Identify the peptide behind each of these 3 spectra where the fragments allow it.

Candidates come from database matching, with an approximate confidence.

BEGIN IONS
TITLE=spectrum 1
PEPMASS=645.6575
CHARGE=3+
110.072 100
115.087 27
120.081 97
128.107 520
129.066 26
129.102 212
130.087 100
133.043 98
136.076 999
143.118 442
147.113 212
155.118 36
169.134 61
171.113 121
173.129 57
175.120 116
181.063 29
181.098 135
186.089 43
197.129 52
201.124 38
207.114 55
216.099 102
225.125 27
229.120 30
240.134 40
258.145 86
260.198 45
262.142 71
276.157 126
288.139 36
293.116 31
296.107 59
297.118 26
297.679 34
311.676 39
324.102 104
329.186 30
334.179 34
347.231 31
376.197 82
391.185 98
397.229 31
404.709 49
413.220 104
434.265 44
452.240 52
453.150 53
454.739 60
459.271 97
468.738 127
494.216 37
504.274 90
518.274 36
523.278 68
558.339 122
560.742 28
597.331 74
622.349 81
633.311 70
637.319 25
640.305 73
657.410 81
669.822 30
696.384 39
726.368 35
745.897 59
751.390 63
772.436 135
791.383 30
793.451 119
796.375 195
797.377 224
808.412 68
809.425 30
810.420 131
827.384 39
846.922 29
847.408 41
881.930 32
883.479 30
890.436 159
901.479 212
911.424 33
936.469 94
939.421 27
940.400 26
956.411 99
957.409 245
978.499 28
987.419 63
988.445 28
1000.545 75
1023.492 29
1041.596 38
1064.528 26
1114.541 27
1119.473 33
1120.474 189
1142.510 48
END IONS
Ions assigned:
a1: 128.107
y1-H2O: 129.102
y1-NH3: 130.087
imm(C(cam)): 133.043
imm(Y): 136.076
y1: 147.113
y2: 260.198
a2: 288.139
y3: 347.231
y7^2: 397.229
y4: 434.265
y5: 597.331
b11^2: 669.822
y13^2: 745.897
y7: 793.451
y14^2: 810.420
y15^2: 890.436
b7-H2O: 939.421
b7-NH3: 940.400
b9: 1142.510
Proposed peptide: [Acetyl]-IC[Carbamidomethyl]EVRPC[Carbamidomethyl]GQPVYSSLK (0.85)
Calculated monoisotopic mass: 1933.9390 Da | Precursor mass error: +6.0 ppm | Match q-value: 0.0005 | Protein's organism: Homo sapiens | Order not fixed by the main ion series: V4-Q9, P10-V11

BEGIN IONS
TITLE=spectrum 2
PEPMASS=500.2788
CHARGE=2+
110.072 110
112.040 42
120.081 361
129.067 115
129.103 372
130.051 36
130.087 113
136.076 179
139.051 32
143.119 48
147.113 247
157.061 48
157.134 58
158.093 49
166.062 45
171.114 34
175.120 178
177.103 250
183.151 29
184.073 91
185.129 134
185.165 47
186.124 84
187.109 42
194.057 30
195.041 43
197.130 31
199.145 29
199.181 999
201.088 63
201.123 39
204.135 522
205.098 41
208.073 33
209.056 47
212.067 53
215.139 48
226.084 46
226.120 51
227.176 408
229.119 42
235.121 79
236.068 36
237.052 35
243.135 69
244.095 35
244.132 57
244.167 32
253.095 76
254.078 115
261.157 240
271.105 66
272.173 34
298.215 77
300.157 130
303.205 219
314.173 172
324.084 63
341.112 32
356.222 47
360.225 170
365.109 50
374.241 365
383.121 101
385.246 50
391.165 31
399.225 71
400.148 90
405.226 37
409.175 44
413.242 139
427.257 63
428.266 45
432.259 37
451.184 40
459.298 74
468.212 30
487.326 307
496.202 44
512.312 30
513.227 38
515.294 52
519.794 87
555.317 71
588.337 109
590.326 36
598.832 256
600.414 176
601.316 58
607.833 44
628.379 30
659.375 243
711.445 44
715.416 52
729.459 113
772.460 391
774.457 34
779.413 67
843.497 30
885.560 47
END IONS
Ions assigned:
a1: 129.067
y1-H2O: 129.103
y1-NH3: 130.087
y1: 147.113
b1: 157.061
y2-H2O: 186.124
y2-NH3: 187.109
y2: 204.135
y5^2: 244.167
b2-H2O: 253.095
b2-NH3: 254.078
b2: 271.105
int LIA: 298.215
y3: 303.205
y7-H2O^2: 356.222
y4: 374.241
b3-NH3: 383.121
b3: 400.148
int ELIA: 427.257
y5: 487.326
b4-NH3: 496.202
b4: 513.227
y6: 600.414
y7-H2O: 711.445
y7: 729.459
y8: 843.497
Proposed peptide: [Acetyl]-NNELIAVGK (0.85)
Calculated monoisotopic mass: 998.5397 Da | Precursor mass error: +3.4 ppm | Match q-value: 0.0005 | Protein's organism: Homo sapiens | Order not fixed by the main ion series: none

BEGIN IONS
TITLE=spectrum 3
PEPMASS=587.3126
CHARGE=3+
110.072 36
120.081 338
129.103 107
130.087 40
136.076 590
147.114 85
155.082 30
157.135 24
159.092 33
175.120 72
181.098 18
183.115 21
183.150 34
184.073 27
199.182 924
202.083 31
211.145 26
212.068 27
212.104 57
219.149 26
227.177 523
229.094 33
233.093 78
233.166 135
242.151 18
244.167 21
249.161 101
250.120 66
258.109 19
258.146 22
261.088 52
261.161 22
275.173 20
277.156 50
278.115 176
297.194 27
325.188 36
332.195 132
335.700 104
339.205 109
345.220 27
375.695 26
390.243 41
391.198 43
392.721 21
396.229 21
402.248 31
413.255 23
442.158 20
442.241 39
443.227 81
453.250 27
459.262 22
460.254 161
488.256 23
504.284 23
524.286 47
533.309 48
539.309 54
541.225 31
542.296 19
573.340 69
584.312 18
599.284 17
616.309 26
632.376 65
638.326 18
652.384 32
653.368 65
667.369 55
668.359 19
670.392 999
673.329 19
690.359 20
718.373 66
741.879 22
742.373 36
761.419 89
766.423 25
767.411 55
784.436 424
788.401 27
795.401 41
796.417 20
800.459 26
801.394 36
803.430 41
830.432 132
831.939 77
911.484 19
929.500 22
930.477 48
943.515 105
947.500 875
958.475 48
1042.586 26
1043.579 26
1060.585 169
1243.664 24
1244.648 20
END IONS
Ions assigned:
y1-H2O: 129.103
y1-NH3: 130.087
imm(Y): 136.076
y1: 147.114
int PL-CO: 183.150
int IL-CO: 199.182
int PL: 211.145
int NP: 212.104
int IL: 227.177
int LQ: 242.151
int LY-CO: 249.161
int YN-CO: 250.120
y2-NH3: 258.146
y2: 275.173
int LY: 277.156
int YN: 278.115
int NPL: 325.188
y3: 332.195
y6^2: 335.700
int PLQ: 339.205
int ILY: 390.243
int LYN: 391.198
y7^2: 392.721
int PLQG: 396.229
y4-H2O: 442.241
y4-NH3: 443.227
int NPLQ: 453.250
y4: 460.254
int LYNP: 488.256
int ILYN: 504.284
int PLQGQ: 524.286
y5: 573.340
y6-NH3: 653.368
y6: 670.392
y7-NH3: 767.411
y7: 784.436
y8-NH3: 930.477
y8: 947.500
y9: 1060.585
Proposed peptide: GM[Oxidation]EPRILYNPLQGQK (0.70) or GMEP[Oxidation]RILYNPLQGQK (0.30)
Protein's organism: Homo sapiens

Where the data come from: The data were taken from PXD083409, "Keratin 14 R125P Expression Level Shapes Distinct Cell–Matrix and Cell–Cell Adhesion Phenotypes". The sample is from Homo sapiens. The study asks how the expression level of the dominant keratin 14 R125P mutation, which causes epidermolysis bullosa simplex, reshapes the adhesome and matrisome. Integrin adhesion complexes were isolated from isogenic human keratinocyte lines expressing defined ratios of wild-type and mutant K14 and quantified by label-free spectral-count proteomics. enzyme=trypsin. Instrument of acquisition: Q Exactive HF.